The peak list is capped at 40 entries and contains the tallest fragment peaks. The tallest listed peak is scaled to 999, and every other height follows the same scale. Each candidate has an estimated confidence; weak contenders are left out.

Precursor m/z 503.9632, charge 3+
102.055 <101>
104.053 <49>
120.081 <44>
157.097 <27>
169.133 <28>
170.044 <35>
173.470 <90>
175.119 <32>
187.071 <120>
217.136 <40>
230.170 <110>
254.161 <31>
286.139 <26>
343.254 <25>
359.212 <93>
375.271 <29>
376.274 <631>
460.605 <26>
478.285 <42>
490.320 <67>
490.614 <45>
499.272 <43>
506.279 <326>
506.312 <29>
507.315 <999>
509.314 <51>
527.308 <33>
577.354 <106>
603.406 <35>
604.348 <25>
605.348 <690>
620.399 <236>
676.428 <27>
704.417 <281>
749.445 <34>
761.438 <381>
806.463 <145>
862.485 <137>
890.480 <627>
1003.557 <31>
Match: [+229.1629]-EFVVGEIMK[+229.1629]
Assignment confidence: 99%
Theoretical neutral mass: 1508.8678 Da
Share of listed intensity explained: 89%
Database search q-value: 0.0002
Protein match: leucine--tRNA ligase (CTHT_0067600, G0SGU5)
Location: 914-922
Precursor neutral mass: 1508.868 Da
Order not shown by the fragments: none
Fragment annotation: y1 at 376.274, y2 at 507.315, y2^2 at 254.161, y3 at 620.399, y4 at 749.445, y5 at 806.463, b1 at 359.212, b2 at 506.279, b3 at 605.348, b4 at 704.417, b5 at 761.438, b6 at 890.480, b7 at 1003.557, a2 at 478.285, a3 at 577.354, a6 at 862.485, int VG at 157.097, int GE at 187.071, int VGE at 286.139, immonium E at 102.055, immonium M at 104.053, immonium F at 120.081, whole tag at 230.170

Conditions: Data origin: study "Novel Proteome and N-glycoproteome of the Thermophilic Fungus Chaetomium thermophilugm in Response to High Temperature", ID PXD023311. Source species: Thermochaetoides thermophila. The sample: strain: CGMCC 3.17990; material: mycelium; medium: CCM medium; time: 3 days growth; temperature: 30, 50 and 55 °C mixed in one TMT set; fraction: 3. Digestion: trypsin. Peptides were fragmented with HCD and the spectra were recorded on Q Exactive Plus.